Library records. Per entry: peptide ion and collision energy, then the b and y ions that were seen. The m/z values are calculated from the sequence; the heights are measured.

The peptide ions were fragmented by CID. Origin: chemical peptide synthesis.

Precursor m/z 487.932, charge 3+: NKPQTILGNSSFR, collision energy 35
```text
mass_to_charge: 170.603 | intensity: 1 | label: b(3)²⁺,
mass_to_charge: 175.119 | intensity: 1 | label: y(1),
mass_to_charge: 243.145 | intensity: 7 | label: b(2),
mass_to_charge: 248.629 | intensity: 1 | label: y(4)²⁺,
mass_to_charge: 285.156 | intensity: 3 | label: b(5)²⁺,
mass_to_charge: 305.651 | intensity: 6 | label: y(5)²⁺,
mass_to_charge: 322.187 | intensity: 5 | label: y(2),
mass_to_charge: 334.162 | intensity: 8 | label: y(6)²⁺,
mass_to_charge: 340.198 | intensity: 1 | label: b(3),
mass_to_charge: 341.698 | intensity: 40 | label: b(6)²⁺,
mass_to_charge: 390.704 | intensity: 51 | label: y(7)²⁺,
mass_to_charge: 398.240 | intensity: 100 | label: b(7)²⁺,
mass_to_charge: 409.219 | intensity: 17 | label: y(3),
mass_to_charge: 426.751 | intensity: 31 | label: b(8)²⁺,
mass_to_charge: 447.246 | intensity: 4 | label: y(8)²⁺,
mass_to_charge: 468.257 | intensity: 3 | label: b(4),
mass_to_charge: 496.251 | intensity: 12 | label: y(4),
mass_to_charge: 497.769 | intensity: 4 | label: y(9)²⁺,
mass_to_charge: 527.288 | intensity: 13 | label: b(10)²⁺,
mass_to_charge: 561.799 | intensity: 3 | label: y(10)²⁺,
mass_to_charge: 569.304 | intensity: 21 | label: b(5),
mass_to_charge: 570.804 | intensity: 10 | label: b(11)²⁺,
mass_to_charge: 610.294 | intensity: 45 | label: y(5),
mass_to_charge: 610.325 | intensity: 45 | label: y(11)²⁺,
mass_to_charge: 644.338 | intensity: 2 | label: b(12)²⁺,
mass_to_charge: 667.316 | intensity: 98 | label: y(6),
mass_to_charge: 674.373 | intensity: 1 | label: y(12)²⁺,
mass_to_charge: 682.388 | intensity: 46 | label: b(6),
mass_to_charge: 780.400 | intensity: 58 | label: y(7),
mass_to_charge: 795.472 | intensity: 8 | label: b(7),
mass_to_charge: 852.494 | intensity: 4 | label: b(8),
mass_to_charge: 893.484 | intensity: 1 | label: y(8),
mass_to_charge: 966.537 | intensity: 1 | label: b(9),
mass_to_charge: 994.532 | intensity: 1 | label: y(9),
mass_to_charge: 1053.569 | intensity: 1 | label: b(10),
mass_to_charge: 1122.590 | intensity: 1 | label: y(10)
```

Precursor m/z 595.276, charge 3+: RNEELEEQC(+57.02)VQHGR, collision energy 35
```text
mass_to_charge: 175.119 | intensity: 4 | label: y(1),
mass_to_charge: 185.103 | intensity: 5 | label: y(3)²⁺,
mass_to_charge: 200.601 | intensity: 1 | label: b(3)²⁺,
mass_to_charge: 232.140 | intensity: 26 | label: y(2),
mass_to_charge: 249.133 | intensity: 3 | label: y(4)²⁺,
mass_to_charge: 265.122 | intensity: 1 | label: b(4)²⁺,
mass_to_charge: 271.151 | intensity: 4 | label: b(2),
mass_to_charge: 298.667 | intensity: 6 | label: y(5)²⁺,
mass_to_charge: 321.664 | intensity: 2 | label: b(5)²⁺,
mass_to_charge: 369.199 | intensity: 56 | label: y(3),
mass_to_charge: 378.682 | intensity: 14 | label: y(6)²⁺,
mass_to_charge: 386.185 | intensity: 5 | label: b(6)²⁺,
mass_to_charge: 400.194 | intensity: 12 | label: b(3),
mass_to_charge: 442.711 | intensity: 15 | label: y(7)²⁺,
mass_to_charge: 450.707 | intensity: 13 | label: b(7)²⁺,
mass_to_charge: 497.258 | intensity: 84 | label: y(4),
mass_to_charge: 507.233 | intensity: 25 | label: y(8)²⁺,
mass_to_charge: 514.736 | intensity: 6 | label: b(8)²⁺,
mass_to_charge: 529.237 | intensity: 45 | label: b(4),
mass_to_charge: 571.754 | intensity: 8 | label: y(9)²⁺,
mass_to_charge: 596.326 | intensity: 1 | label: y(5),
mass_to_charge: 628.296 | intensity: 12 | label: y(10)²⁺,
mass_to_charge: 642.321 | intensity: 64 | label: b(5),
mass_to_charge: 644.285 | intensity: 8 | label: b(10)²⁺,
mass_to_charge: 692.817 | intensity: 4 | label: y(11)²⁺,
mass_to_charge: 708.315 | intensity: 3 | label: b(11)²⁺,
mass_to_charge: 756.357 | intensity: 78 | label: y(6),
mass_to_charge: 757.339 | intensity: 29 | label: y(12)²⁺,
mass_to_charge: 771.363 | intensity: 100 | label: b(6),
mass_to_charge: 776.844 | intensity: 30 | label: b(12)²⁺,
mass_to_charge: 805.355 | intensity: 15 | label: b(13)²⁺,
mass_to_charge: 814.360 | intensity: 13 | label: y(13)²⁺,
mass_to_charge: 884.416 | intensity: 21 | label: y(7),
mass_to_charge: 900.406 | intensity: 57 | label: b(7),
mass_to_charge: 1013.458 | intensity: 10 | label: y(8),
mass_to_charge: 1028.464 | intensity: 25 | label: b(8),
mass_to_charge: 1142.501 | intensity: 2 | label: y(9),
mass_to_charge: 1188.495 | intensity: 8 | label: b(9),
mass_to_charge: 1255.585 | intensity: 1 | label: y(10),
mass_to_charge: 1287.563 | intensity: 7 | label: b(10),
mass_to_charge: 1384.627 | intensity: 1 | label: y(11),
mass_to_charge: 1415.622 | intensity: 7 | label: b(11),
mass_to_charge: 1513.670 | intensity: 1 | label: y(12)
```

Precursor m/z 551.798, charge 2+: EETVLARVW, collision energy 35
```text
mass_to_charge: 205.097 | intensity: 57 | label: y(1),
mass_to_charge: 259.092 | intensity: 6 | label: b(2),
mass_to_charge: 304.166 | intensity: 30 | label: y(2),
mass_to_charge: 322.698 | intensity: 1 | label: y(5)²⁺,
mass_to_charge: 360.140 | intensity: 4 | label: b(3),
mass_to_charge: 372.232 | intensity: 5 | label: y(6)²⁺,
mass_to_charge: 400.219 | intensity: 4 | label: b(7)²⁺,
mass_to_charge: 449.753 | intensity: 30 | label: b(8)²⁺,
mass_to_charge: 459.209 | intensity: 20 | label: b(4),
mass_to_charge: 460.267 | intensity: 73 | label: y(3),
mass_to_charge: 487.277 | intensity: 8 | label: y(8)²⁺,
mass_to_charge: 531.304 | intensity: 84 | label: y(4),
mass_to_charge: 572.293 | intensity: 9 | label: b(5),
mass_to_charge: 643.330 | intensity: 7 | label: b(6),
mass_to_charge: 644.388 | intensity: 100 | label: y(5),
mass_to_charge: 743.456 | intensity: 10 | label: y(6),
mass_to_charge: 799.431 | intensity: 20 | label: b(7),
mass_to_charge: 844.504 | intensity: 15 | label: y(7),
mass_to_charge: 898.499 | intensity: 59 | label: b(8),
mass_to_charge: 973.547 | intensity: 7 | label: y(8)
```

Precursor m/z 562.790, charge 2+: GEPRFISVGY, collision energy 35
```text
mass_to_charge: 182.081 | intensity: 13 | label: y(1),
mass_to_charge: 187.071 | intensity: 7 | label: b(2),
mass_to_charge: 239.103 | intensity: 47 | label: y(2),
mass_to_charge: 284.124 | intensity: 1 | label: b(3),
mass_to_charge: 294.150 | intensity: 1 | label: b(5)²⁺,
mass_to_charge: 338.171 | intensity: 9 | label: y(3),
mass_to_charge: 394.208 | intensity: 1 | label: b(7)²⁺,
mass_to_charge: 421.232 | intensity: 2 | label: y(7)²⁺,
mass_to_charge: 425.203 | intensity: 28 | label: y(4),
mass_to_charge: 440.225 | intensity: 3 | label: b(4),
mass_to_charge: 443.743 | intensity: 8 | label: b(8)²⁺,
mass_to_charge: 469.758 | intensity: 100 | label: y(8)²⁺,
mass_to_charge: 472.253 | intensity: 18 | label: b(9)²⁺,
mass_to_charge: 534.280 | intensity: 1 | label: y(9)²⁺,
mass_to_charge: 538.287 | intensity: 2 | label: y(5),
mass_to_charge: 587.294 | intensity: 3 | label: b(5),
mass_to_charge: 685.356 | intensity: 3 | label: y(6),
mass_to_charge: 700.378 | intensity: 57 | label: b(6),
mass_to_charge: 787.410 | intensity: 18 | label: b(7),
mass_to_charge: 841.457 | intensity: 1 | label: y(7),
mass_to_charge: 886.478 | intensity: 76 | label: b(8),
mass_to_charge: 938.509 | intensity: 24 | label: y(8),
mass_to_charge: 943.500 | intensity: 25 | label: b(9)
```

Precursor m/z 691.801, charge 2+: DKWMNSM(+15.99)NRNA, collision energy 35
```text
mass_to_charge: 204.098 | intensity: 1 | label: y(2),
mass_to_charge: 244.129 | intensity: 13 | label: b(2),
mass_to_charge: 311.142 | intensity: 1 | label: y(5)²⁺,
mass_to_charge: 338.150 | intensity: 1 | label: b(5)²⁺,
mass_to_charge: 360.199 | intensity: 6 | label: y(3),
mass_to_charge: 411.680 | intensity: 1 | label: y(7)²⁺,
mass_to_charge: 430.208 | intensity: 35 | label: b(3),
mass_to_charge: 455.183 | intensity: 1 | label: b(7)²⁺,
mass_to_charge: 474.242 | intensity: 20 | label: y(4),
mass_to_charge: 477.200 | intensity: 1 | label: y(8)²⁺,
mass_to_charge: 512.205 | intensity: 2 | label: b(8)²⁺,
mass_to_charge: 561.249 | intensity: 49 | label: b(4),
mass_to_charge: 570.240 | intensity: 13 | label: y(9)²⁺,
mass_to_charge: 590.255 | intensity: 15 | label: b(9)²⁺,
mass_to_charge: 621.277 | intensity: 15 | label: y(5),
mass_to_charge: 634.287 | intensity: 86 | label: y(10)²⁺,
mass_to_charge: 647.277 | intensity: 61 | label: b(10)²⁺,
mass_to_charge: 675.292 | intensity: 19 | label: b(5),
mass_to_charge: 708.309 | intensity: 33 | label: y(6),
mass_to_charge: 762.324 | intensity: 4 | label: b(6),
mass_to_charge: 822.352 | intensity: 77 | label: y(7),
mass_to_charge: 909.359 | intensity: 4 | label: b(7),
mass_to_charge: 953.393 | intensity: 100 | label: y(8),
mass_to_charge: 1023.402 | intensity: 2 | label: b(8),
mass_to_charge: 1139.472 | intensity: 81 | label: y(9),
mass_to_charge: 1179.503 | intensity: 2 | label: b(9),
mass_to_charge: 1267.567 | intensity: 1 | label: y(10),
mass_to_charge: 1293.546 | intensity: 1 | label: b(10)
```

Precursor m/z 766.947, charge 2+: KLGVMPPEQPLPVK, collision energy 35
```text
mass_to_charge: 242.186 | intensity: 1 | label: b(2),
mass_to_charge: 246.181 | intensity: 1 | label: y(2),
mass_to_charge: 299.208 | intensity: 1 | label: b(3),
mass_to_charge: 343.234 | intensity: 12 | label: y(3),
mass_to_charge: 362.215 | intensity: 1 | label: b(7)²⁺,
mass_to_charge: 398.276 | intensity: 3 | label: b(4),
mass_to_charge: 454.266 | intensity: 1 | label: y(8)²⁺,
mass_to_charge: 502.792 | intensity: 10 | label: y(9)²⁺,
mass_to_charge: 529.317 | intensity: 66 | label: b(5),
mass_to_charge: 539.292 | intensity: 1 | label: b(10)²⁺,
mass_to_charge: 553.371 | intensity: 5 | label: y(5),
mass_to_charge: 568.313 | intensity: 1 | label: y(10)²⁺,
mass_to_charge: 595.834 | intensity: 2 | label: b(11)²⁺,
mass_to_charge: 626.369 | intensity: 1 | label: b(6),
mass_to_charge: 644.360 | intensity: 2 | label: b(12)²⁺,
mass_to_charge: 646.358 | intensity: 1 | label: y(12)²⁺,
mass_to_charge: 681.429 | intensity: 4 | label: y(6),
mass_to_charge: 693.894 | intensity: 6 | label: b(13)²⁺,
mass_to_charge: 723.422 | intensity: 7 | label: b(7),
mass_to_charge: 810.472 | intensity: 2 | label: y(7),
mass_to_charge: 852.465 | intensity: 6 | label: b(8),
mass_to_charge: 907.525 | intensity: 6 | label: y(8),
mass_to_charge: 980.523 | intensity: 8 | label: b(9),
mass_to_charge: 1004.578 | intensity: 100 | label: y(9),
mass_to_charge: 1077.576 | intensity: 1 | label: b(10),
mass_to_charge: 1135.618 | intensity: 26 | label: y(10),
mass_to_charge: 1190.660 | intensity: 23 | label: b(11),
mass_to_charge: 1234.686 | intensity: 2 | label: y(11),
mass_to_charge: 1291.708 | intensity: 10 | label: y(12),
mass_to_charge: 1386.781 | intensity: 5 | label: b(13),
mass_to_charge: 1404.792 | intensity: 4 | label: y(13)
```